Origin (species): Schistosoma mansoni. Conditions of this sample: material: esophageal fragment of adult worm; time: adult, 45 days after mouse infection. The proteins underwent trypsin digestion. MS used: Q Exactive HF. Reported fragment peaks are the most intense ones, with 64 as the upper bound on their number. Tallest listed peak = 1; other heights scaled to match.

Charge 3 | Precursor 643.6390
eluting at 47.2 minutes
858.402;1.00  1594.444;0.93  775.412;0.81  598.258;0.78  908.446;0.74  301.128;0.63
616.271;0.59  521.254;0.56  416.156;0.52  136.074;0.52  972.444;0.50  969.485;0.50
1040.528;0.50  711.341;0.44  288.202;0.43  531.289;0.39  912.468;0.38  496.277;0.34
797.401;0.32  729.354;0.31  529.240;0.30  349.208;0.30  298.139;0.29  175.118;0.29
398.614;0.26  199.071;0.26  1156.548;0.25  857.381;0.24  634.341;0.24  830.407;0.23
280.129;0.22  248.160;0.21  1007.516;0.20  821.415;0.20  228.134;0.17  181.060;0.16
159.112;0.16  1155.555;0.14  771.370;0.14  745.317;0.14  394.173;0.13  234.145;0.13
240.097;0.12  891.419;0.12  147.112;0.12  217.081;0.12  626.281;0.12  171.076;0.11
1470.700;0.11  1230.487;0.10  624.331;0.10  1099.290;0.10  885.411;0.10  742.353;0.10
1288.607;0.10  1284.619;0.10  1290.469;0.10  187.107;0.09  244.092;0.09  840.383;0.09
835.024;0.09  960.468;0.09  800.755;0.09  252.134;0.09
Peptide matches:
1. YHDLSIEVSNM(ox)QFTTK, probability 99%
Formula: C84H129N21O29S
Intensity explained: 46%
Cleavages seen: 14 of 15
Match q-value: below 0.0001
Identified fragments: 147.112 (y1); 248.160 (y2); 349.208 (y3); 496.277 (y4); 624.331 (y5); 771.370 (y6); 885.411 (y7); 972.444 (y8); 301.128 (b2); 416.156 (b3); 529.240 (b4); 616.271 (b5); 729.354 (b6); 858.402 (b7); 821.415 (y7-CH4SO); 908.446 (y8-CH4SO); 1007.516 (y9-CH4SO); 598.258 (b5-H2O); 711.341 (b6-H2O); 840.383 (b7-H2O); 830.407 (a7); 136.074 (Imm-Y)
Looks chimeric with: MKPEQQDIYYITGESK [z=3] - 234.145 (y2); 521.254 (y5); 634.341 (y6); 742.353 (b6); 797.401 (y7); 857.381 (b7); 960.468 (y8)